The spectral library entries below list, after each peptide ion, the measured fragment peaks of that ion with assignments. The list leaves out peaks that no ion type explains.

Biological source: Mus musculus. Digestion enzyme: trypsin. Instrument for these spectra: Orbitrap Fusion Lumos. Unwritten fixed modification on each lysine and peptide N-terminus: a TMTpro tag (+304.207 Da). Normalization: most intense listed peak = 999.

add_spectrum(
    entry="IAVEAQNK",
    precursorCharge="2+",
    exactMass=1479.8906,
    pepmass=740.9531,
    peaks={305.214: (599, "whole tag"), 390.303: (475, "a1"), 418.298: (999, "b1"), 451.319: (425, "y1"), 461.341: (37, "a2"), 489.335: (767, "b2"), 560.408: (82, "a3"), 565.363: (455, "y2"), 588.404: (543, "b3"), 676.396: (106, "y3-17"), 689.453: (67, "a4"), 693.422: (298, "y3"), 717.446: (566, "b4"), 760.484: (34, "a5"), 764.458: (427, "y4"), 788.483: (348, "b5"), 875.487: (93, "y5-18"), 893.501: (380, "y5"), 916.543: (263, "b6"), 992.567: (185, "y6"), 1030.584: (170, "b7"), 1045.589: (43, "y7-18"), 1063.600: (465, "y7")}
)
Conf.: very strong, 99%

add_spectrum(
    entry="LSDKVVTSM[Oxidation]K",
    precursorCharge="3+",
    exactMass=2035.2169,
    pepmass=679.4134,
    peaks={305.214: (999, "whole tag"), 390.303: (292, "a1"), 418.298: (765, "b1"), 451.321: (816, "y1"), 505.326: (186, "b2"), 526.831: (244, "b4(2+)"), 620.357: (556, "b3"), 621.390: (225, "y3-64"), 625.903: (391, "b6(2+)"), 722.437: (516, "y4-64"), 786.434: (223, "y4"), 821.503: (198, "y5-64"), 1151.728: (463, "b5"), 1351.848: (217, "b7")}
)
Conf.: very strong, 99%

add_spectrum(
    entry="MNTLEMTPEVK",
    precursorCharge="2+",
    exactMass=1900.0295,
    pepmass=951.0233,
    peaks={227.101: (70, "PE internal"), 305.214: (543, "whole tag"), 408.259: (107, "a1"), 436.255: (323, "b1"), 451.320: (951, "y1"), 522.301: (66, "a2"), 550.299: (256, "b2"), 550.388: (251, "y2"), 623.352: (140, "a3"), 651.346: (256, "b3"), 679.430: (65, "y3"), 736.436: (142, "a4"), 764.429: (339, "b4"), 776.484: (999, "y4"), 865.477: (66, "a5"), 877.531: (242, "y5"), 893.471: (652, "b5"), 1008.571: (135, "y6"), 1024.511: (295, "b6"), 1125.558: (288, "b7")}
)
Conf.: very strong, 99%

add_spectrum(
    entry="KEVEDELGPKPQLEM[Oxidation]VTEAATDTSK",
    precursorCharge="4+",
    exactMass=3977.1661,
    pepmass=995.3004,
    peaks={226.119: (202, "PQ internal"), 231.098: (112, "TE internal"), 305.215: (575, "whole tag"), 339.201: (116, "PQL internal"), 451.321: (852, "y1"), 468.243: (131, "PQLE internal"), 483.318: (180, "b3(2+)"), 538.352: (745, "y2"), 587.386: (194, "GPK internal"), 639.401: (989, "y3"), 737.519: (139, "b1"), 755.110: (226, "b12(3+)"), 855.476: (999, "y5"), 866.560: (180, "b2"), 908.510: (115, "y6-18"), 926.513: (666, "y6"), 979.537: (120, "y7-18"), 997.552: (597, "y7"), 1094.670: (253, "b4"), 1126.590: (250, "y8"), 1209.697: (906, "b5"), 1227.636: (383, "y9"), 1338.739: (792, "b6"), 1451.825: (671, "b7"), 2010.204: (121, "a10"), 2038.203: (892, "b10"), 2263.322: (118, "b12"), 2376.399: (244, "b13"), 2505.440: (438, "b14"), 2652.482: (290, "b15")}
)
Conf.: very strong, 99%

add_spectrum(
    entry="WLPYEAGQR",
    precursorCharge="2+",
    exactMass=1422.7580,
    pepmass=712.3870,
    peaks={158.092: (86, "y1-17"), 175.119: (507, "y1"), 186.087: (101, "GQ internal"), 233.128: (90, "PY-28 internal"), 257.124: (64, "AGQ internal"), 261.123: (121, "PY internal"), 286.151: (81, "y2-17"), 305.214: (710, "whole tag"), 343.172: (63, "y3-17"), 360.198: (86, "y3"), 390.165: (239, "PYE internal"), 414.209: (137, "y4-17"), 431.236: (802, "y4"), 461.202: (126, "PYEA internal"), 463.298: (372, "a1"), 491.293: (964, "b1"), 518.225: (80, "PYEAG internal"), 560.278: (78, "y5"), 576.382: (118, "a2"), 604.377: (898, "b2"), 646.282: (75, "PYEAGQ internal"), 803.366: (312, "y7-17"), 820.393: (999, "y7"), 864.493: (140, "b4"), 916.455: (107, "y8-17"), 933.476: (539, "y8"), 993.534: (216, "b5"), 1064.568: (56, "b6"), 1121.593: (62, "b7")}
)
Conf.: very strong, 99%